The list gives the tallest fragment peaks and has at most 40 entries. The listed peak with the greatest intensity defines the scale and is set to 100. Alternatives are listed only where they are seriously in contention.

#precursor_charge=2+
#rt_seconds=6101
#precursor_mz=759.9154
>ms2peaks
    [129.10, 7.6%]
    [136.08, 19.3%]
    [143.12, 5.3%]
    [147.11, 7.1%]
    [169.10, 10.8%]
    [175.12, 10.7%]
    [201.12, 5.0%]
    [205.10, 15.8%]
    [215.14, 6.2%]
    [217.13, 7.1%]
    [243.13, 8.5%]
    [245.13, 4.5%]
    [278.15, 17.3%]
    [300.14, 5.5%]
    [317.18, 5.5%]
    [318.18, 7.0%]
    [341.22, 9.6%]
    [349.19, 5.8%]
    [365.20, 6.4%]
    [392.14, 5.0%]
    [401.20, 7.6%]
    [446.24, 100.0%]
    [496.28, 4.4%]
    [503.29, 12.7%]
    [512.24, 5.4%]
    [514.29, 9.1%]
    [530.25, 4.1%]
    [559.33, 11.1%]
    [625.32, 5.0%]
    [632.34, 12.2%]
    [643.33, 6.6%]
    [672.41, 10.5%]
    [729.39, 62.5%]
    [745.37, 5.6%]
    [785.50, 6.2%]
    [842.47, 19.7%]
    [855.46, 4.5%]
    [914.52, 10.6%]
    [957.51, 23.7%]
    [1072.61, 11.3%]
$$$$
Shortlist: {"FGLEGTEILIPAMK": 0.99}
Modifications: none
Molecular formula: C70H115N15O20S
Calculated mass: 1517.8164 Da
Precursor mass error: -0.1 ppm
Bond coverage: 10 of 13
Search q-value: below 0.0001
Order taken from the database: F1-G2, G5-E7
Assignments: 129.10 = y1-H2O, 147.11 = y1, 205.10 = b2, 278.15 = y2, 300.14 = int. PAM, 318.18 = b3, 349.19 = y3, 401.20 = int. LEGT, 446.24 = y4, 559.33 = y5, 672.41 = y6, 785.50 = y7, 1072.61 = y10

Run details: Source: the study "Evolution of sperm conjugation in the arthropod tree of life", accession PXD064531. Spermatostyles microdissected from seminal vesicles, sperm removed, solubilised in Laemmli buffer, separated by SDS-PAGE into 4 slices, in-gel trypsin digestion; nanoLC C18 90 min gradient on Orbitrap Fusion Lumos, data-dependent top-20 CID MS/MS. Sample details: organism: Cuerna striata; material: spermatostyles (pooled from several males); extract: SDS-PAGE gel slice, in-gel tryptic digest; fraction: gel slice 2. The digest was prepared with trypsin. Instrument used: Orbitrap Fusion Lumos.